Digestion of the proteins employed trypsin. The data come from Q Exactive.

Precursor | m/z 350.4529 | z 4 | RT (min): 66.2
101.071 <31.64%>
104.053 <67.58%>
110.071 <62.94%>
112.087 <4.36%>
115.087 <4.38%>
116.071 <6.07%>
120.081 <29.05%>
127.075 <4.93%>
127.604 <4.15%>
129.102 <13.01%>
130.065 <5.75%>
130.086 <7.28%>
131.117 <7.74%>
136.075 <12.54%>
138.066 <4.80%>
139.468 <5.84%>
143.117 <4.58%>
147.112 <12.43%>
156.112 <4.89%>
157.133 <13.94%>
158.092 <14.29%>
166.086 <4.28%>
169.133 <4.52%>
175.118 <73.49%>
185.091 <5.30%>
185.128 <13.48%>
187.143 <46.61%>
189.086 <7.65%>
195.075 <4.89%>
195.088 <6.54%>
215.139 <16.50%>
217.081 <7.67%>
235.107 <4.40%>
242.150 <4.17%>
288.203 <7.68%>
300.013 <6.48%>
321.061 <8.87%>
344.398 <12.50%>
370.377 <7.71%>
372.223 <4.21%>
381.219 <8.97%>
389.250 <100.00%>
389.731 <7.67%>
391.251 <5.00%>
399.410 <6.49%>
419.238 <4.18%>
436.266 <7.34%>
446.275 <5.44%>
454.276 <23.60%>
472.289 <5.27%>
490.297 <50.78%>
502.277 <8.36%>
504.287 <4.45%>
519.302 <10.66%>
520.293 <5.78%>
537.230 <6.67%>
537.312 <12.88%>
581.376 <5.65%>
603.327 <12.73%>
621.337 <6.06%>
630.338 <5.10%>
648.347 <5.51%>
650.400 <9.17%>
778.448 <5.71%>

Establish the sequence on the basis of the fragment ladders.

Neutral mass 1397.782 Da (precursor m/z 350.4529, 4+).

y series, read from the C-terminus, starting from water plus a proton (19.018):
y1 175.118: +156.100 = R
y2 288.203: +113.085 = L/I
y3 389.250: +101.047 = T
y4 490.297: +101.047 = T
y5 621.337: +131.040 = M
From the final y ion to the whole peptide (MH+): 777.45 = a stretch that the mass alone does not identify

For the b series, read from the N-terminus and start from a proton (1.007):
b(n) 436.266: +435.259 = a stretch that the mass alone does not identify
b(n) 537.312: +101.046 = T
b(n) 650.400: +113.088 = L/I
b(n) 778.448: +128.048 = Q

That gives [gap 435.259]TLQMTTLR; these steps do not settle the rest. Read L as L or I.

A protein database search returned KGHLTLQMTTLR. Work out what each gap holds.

KGHL weighs 435.259, for the gap of 435.259.
Whole peptide: calculated 1397.781 Da, measured 1397.782.

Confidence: 0.99
Explained peaks:
- immonium Q, 101.071
- immonium M, 104.053
- immonium H, 110.071
- immonium R-NH3, 112.087
- y1-NH3, 158.092
- y1, 175.118
- int(LT-CO), 187.143
- int(GH), 195.088
- int(LT), 215.139
- int(LQ), 242.150
- y2, 288.203
- y3-NH3, 372.223
- b7-NH3^2+, 381.219
- y3, 389.250
- b7^2+, 389.731
- b4-NH3, 419.238
- b4, 436.266
- y4-H2O, 472.289
- y4, 490.297
- b5-H2O, 519.302
- b5, 537.312
- y5-H2O, 603.327
- y5, 621.337
- b6, 650.400
- b7, 778.448